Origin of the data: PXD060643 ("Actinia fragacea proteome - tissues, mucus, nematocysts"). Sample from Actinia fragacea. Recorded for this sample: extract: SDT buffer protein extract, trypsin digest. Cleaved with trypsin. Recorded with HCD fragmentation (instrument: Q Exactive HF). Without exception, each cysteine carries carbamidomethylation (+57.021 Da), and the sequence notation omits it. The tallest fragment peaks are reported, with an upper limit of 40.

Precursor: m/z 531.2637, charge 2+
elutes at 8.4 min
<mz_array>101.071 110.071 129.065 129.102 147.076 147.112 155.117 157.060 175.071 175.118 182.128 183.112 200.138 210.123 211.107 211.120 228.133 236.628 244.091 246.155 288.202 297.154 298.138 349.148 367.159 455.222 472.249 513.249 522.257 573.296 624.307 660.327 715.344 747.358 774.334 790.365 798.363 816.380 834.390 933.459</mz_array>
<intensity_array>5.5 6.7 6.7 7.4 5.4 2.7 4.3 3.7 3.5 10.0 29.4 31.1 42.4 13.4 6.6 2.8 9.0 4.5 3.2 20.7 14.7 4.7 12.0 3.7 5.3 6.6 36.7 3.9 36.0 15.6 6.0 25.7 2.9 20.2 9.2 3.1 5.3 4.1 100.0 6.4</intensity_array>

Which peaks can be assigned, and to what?
101.071 = a(1); 147.076 = internal-SS-CO; 157.060 = internal-SS-H2O; 175.071 = internal-SS; 175.118 = y(1); 200.138 = a(2); 210.123 = b(2)-H2O; 211.107 = b(2)-NH3; 228.133 = b(2); 246.155 = y(2); 297.154 = b(3)-H2O; 298.138 = b(3)-NH3; 455.222 = y(4)-NH3; 472.249 = y(4); 522.257 = prec-H2O^2; 573.296 = y(5); 660.327 = y(6); 747.358 = y(7); 798.363 = b(8)-H2O; 834.390 = y(8); 933.459 = y(9)

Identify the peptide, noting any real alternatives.
QVSSSTPEAR
Estimated confidence: secure

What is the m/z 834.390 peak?
m/z 834.390 is due to y(8), that is, the last 8 residues (SSSTPEAR), charge 1+.

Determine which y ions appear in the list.
y1, y2, y4, y5, y6, y7, y8 and y9.

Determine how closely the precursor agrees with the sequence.
The calculated m/z comes out at 531.2647, for an error of -1.9 ppm.

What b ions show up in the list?
b2.